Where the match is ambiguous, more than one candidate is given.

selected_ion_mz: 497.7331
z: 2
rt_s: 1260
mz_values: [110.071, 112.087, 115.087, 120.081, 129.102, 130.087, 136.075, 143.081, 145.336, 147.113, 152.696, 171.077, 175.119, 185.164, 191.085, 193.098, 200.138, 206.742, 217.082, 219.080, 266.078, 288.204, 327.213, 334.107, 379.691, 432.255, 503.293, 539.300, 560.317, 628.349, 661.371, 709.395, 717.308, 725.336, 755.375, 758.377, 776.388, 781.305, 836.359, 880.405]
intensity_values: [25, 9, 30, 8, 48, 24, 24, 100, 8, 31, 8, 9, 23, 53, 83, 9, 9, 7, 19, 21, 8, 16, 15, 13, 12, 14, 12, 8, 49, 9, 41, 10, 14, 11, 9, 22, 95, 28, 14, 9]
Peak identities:
* 776.39 = y8
* 191.09 = a2
* 560.32 = y6
* 661.37 = y7
* 175.12 = y1
* 758.38 = y8-H2O
* 219.08 = b2
* 217.08 = internal DT
* 288.20 = y2
* 432.26 = y4
* 334.11 = b3
* 503.29 = y5
* 379.69 = y8-H2O++
* 112.09 = R-NH3 immonium
Candidates, best first:
#1 SMDTGAGSIR (99%)
PTMs: none | Chemical formula: C38H67N13O16S | Error: -3.3 ppm | Explained intensity: 45% | Bond coverage: 7 of 9 | Protein match: ATPase inhibitor, mitochondrial (Atp5if1, O35143) | Residues: 32-41

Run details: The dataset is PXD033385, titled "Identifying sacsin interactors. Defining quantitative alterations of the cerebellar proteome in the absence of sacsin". Species in the dataset: Homo sapiens and Mus musculus. Sample conditions: strain: C57BL/6; material: cerebellum; genotype: Sacs knockout; extract: whole tissue lysate (8 M urea); method: Orbitrap Exploris 480. Digestion: trypsin. The spectra were recorded with HCD fragmentation.